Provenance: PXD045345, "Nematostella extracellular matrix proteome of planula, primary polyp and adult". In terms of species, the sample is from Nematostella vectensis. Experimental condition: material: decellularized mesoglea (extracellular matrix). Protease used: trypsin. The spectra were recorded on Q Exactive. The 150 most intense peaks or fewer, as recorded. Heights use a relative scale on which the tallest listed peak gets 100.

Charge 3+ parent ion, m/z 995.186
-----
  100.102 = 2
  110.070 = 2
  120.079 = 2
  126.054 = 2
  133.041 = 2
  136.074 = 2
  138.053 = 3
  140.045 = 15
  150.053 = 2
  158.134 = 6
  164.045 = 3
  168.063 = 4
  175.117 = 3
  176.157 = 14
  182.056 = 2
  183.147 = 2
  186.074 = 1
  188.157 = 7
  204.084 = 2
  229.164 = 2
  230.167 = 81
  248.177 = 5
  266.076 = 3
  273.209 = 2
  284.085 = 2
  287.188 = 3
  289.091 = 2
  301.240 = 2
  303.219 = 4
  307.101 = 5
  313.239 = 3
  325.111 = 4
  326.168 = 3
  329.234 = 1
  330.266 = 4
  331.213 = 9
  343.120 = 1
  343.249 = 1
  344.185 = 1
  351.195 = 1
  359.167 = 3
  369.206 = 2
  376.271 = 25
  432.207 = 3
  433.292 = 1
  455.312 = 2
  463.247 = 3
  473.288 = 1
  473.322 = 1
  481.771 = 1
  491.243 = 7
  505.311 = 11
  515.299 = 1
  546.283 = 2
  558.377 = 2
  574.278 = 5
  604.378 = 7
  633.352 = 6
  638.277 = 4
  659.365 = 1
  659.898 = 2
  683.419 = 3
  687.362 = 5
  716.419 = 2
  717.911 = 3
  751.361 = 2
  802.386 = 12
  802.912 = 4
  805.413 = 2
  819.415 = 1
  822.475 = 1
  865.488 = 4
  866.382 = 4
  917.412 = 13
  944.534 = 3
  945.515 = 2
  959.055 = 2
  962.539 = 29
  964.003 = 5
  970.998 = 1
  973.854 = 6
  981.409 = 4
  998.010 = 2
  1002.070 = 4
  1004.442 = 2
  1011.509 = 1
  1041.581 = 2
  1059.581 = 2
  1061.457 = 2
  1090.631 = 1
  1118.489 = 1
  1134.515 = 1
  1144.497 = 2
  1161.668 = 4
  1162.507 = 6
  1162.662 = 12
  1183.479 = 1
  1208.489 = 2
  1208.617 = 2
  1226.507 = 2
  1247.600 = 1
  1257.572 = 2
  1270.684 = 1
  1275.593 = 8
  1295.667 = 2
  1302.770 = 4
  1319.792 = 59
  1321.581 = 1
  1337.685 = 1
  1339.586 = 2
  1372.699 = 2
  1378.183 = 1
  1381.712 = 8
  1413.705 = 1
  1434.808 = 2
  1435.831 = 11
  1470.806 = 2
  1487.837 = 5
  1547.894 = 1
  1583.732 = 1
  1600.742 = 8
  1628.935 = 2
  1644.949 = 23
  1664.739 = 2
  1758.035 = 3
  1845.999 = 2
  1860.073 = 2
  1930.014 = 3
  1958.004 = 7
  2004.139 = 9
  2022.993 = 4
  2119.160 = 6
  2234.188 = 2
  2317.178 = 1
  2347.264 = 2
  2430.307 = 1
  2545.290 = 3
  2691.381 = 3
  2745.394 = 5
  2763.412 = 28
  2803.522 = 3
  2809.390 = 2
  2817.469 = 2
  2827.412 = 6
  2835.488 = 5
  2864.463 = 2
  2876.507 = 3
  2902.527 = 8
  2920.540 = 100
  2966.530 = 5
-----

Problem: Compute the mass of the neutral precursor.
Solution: 2982.536 Da, which is the difference m/z − 1.00728 multiplied by 3.

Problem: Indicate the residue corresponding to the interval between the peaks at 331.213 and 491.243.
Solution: Here the gap is 160.030, a match for cysteine (C) with carbamidomethylation with its residue mass of 160.031.

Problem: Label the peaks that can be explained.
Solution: 376.271 is y1 +K(+229.16); 505.311 is y2 +E; 604.378 is y3 +V; 865.488 is y5 +FN; 962.539 is y6 +P; 481.771 is y6²⁺; 1319.792 is y7 +K(+229.16); 1434.808 is y8 +D; 717.911 is y8²⁺; 1547.894 is y9 +L; 1644.949 is y10 +P; 1758.035 is y11 +L; 1002.070 is y14²⁺ +SGT; 1059.581 is y15²⁺ +D; 331.213 is b1 +(+229.16)-T; 491.243 is b2 +C(+57.02); 638.277 is b3 +M(+15.99); 751.361 is b4 +I; 866.382 is b5 +D; 981.409 is b6 +D; 1226.507 is b9 +SGT; 1339.586 is b10 +L; 1664.739 is b13 +PLD; 1011.509 is b14²⁺ +K(+229.16); 944.534 is y6-H2O; 945.515 is y6-NH3; 1302.770 is y7-NH3; 574.278 is b3-CH4SO; 687.362 is b4-CH4SO; 802.386 is b5-CH4SO; 917.412 is b6-CH4SO; 1004.442 is b7-CH4SO; 1061.457 is b8-CH4SO; 1162.507 is b9-CH4SO; 1208.489 is b9-H2O; 1275.593 is b10-CH4SO; 1321.581 is b10-H2O; 1600.742 is b13-CH4SO; 1958.004 is b14-CH4SO; 303.219 is a1; 463.247 is a2; 973.854 is p-CH4SO³⁺; 326.168 is internal PLD; 359.167 is internal PFN; 369.206 is internal GTLP; 683.419 is internal PLDK(+229.16); 716.419 is internal K(+229.16)PFN; 120.079 is Imm-F; 133.041 is Imm-C(cam); 230.167 is cleaved tag

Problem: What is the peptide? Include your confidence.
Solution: (+229.16)-TC(+57.02)M(+15.99)IDDSGTLPLDK(+229.16)PFNVEK(+229.16)
Certainty: 99%
Runners-up: none

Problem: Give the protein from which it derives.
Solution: Peptidyl-prolyl cis-trans isomerase (NEMVEDRAFT_v1g215109, A7SNV4), residues 187 to 206.

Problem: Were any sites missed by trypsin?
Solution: Zero.

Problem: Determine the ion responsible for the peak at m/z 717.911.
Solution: m/z 717.911 = y8²⁺; the last 8 residues (DKPFNVEK), charge 2+.

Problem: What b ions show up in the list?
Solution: b1, b2, b3, b4, b5, b6, b9, b10, b13 and b14.